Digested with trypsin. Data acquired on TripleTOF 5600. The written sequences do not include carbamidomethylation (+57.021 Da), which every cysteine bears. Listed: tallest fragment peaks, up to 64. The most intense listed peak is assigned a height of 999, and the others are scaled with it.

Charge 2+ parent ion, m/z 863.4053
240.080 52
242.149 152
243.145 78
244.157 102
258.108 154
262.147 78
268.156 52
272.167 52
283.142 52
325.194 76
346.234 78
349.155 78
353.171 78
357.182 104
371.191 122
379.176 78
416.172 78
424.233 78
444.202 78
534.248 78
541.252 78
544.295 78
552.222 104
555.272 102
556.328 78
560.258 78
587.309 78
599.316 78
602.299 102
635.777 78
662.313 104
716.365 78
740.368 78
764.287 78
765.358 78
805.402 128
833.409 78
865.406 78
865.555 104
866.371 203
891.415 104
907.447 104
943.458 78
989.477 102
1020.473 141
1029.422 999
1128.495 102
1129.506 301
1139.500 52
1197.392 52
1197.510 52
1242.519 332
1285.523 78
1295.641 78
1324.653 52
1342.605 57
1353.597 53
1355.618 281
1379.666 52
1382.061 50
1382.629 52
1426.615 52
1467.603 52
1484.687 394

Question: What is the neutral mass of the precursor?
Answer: The value is 1724.796 Da, the product of (m/z − 1.00728) and 2.

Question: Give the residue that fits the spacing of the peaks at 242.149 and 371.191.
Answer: Difference 129.042, in line with glutamate (E) (residue mass 129.043).

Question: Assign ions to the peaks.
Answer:
* 242.149 = b2
* 371.191 = b3
* 866.371 = y7
* 989.477 = b8
* 1029.422 = y8
* 1128.495 = y9
* 1242.519 = y10
* 1355.618 = y11
* 1379.666 = b11
* 1484.687 = y12

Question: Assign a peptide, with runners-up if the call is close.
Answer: IQELNVYEFNEGDR, confident, 99%

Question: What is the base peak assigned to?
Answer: m/z 1029.422 is due to y8, that is, the last 8 residues (YEFNEGDR), charge 1+.

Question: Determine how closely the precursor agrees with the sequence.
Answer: By calculation the m/z is 863.4076, which means an error of -2.6 ppm.